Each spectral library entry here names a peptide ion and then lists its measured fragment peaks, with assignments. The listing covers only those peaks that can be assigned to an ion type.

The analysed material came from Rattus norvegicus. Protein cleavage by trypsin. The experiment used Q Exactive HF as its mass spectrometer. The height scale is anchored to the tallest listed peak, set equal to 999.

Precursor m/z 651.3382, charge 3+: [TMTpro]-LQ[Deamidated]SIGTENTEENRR
> pk 112.09 30 = Imm-R-17
> pk 175.12 120 = y1
> pk 223.13 42 = y3^2+
> pk 305.21 31 = tag ion
> pk 418.30 35 = b1
> pk 428.24 24 = y3-17
> pk 547.34 61 = b2
> pk 557.28 30 = y4-17
> pk 574.30 46 = y4
> pk 616.36 43 = b3-18
> pk 634.37 156 = b3
> pk 686.32 42 = y5-17
> pk 729.45 24 = b4-18
> pk 747.46 49 = b4
> pk 787.37 41 = y6-17
> pk 804.40 28 = y6
> pk 804.48 69 = b5
> pk 901.41 82 = y7-17
> pk 905.53 25 = b6
> pk 918.44 88 = y7
> pk 1030.45 32 = y8-17
> pk 1034.57 27 = b7
> pk 1047.48 25 = y8
> pk 1131.50 26 = y9-17
> pk 1188.52 118 = y10-17
> pk 1205.55 71 = y10
> pk 1318.64 32 = y11
> pk 1388.64 33 = y12-17
> pk 1405.67 136 = y12
> pk 1517.68 33 = y13-17
> pk 1534.71 69 = y13
> pk 1952.00 999 = prec
ID confidence: 99%

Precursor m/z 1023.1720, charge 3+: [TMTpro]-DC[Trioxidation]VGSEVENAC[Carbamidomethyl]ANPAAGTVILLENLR
> pk 305.21 184 = tag ion
> pk 346.12 111 = internal-NAC[Carbamidomethyl]
> pk 420.24 241 = b1
> pk 514.26 218 = y4-17
> pk 531.29 124 = y4
> pk 571.23 558 = b2
> pk 642.31 228 = a3
> pk 644.37 158 = y5
> pk 670.30 665 = b3
> pk 727.32 283 = b4
> pk 757.46 246 = y6
> pk 870.54 364 = y7
> pk 925.39 169 = b6-18
> pk 969.61 186 = y8
> pk 1070.66 128 = y9
> pk 1127.68 603 = y10
> pk 1198.72 410 = y11
> pk 1269.75 157 = y12
> pk 1366.81 999 = y13
ID confidence: 90%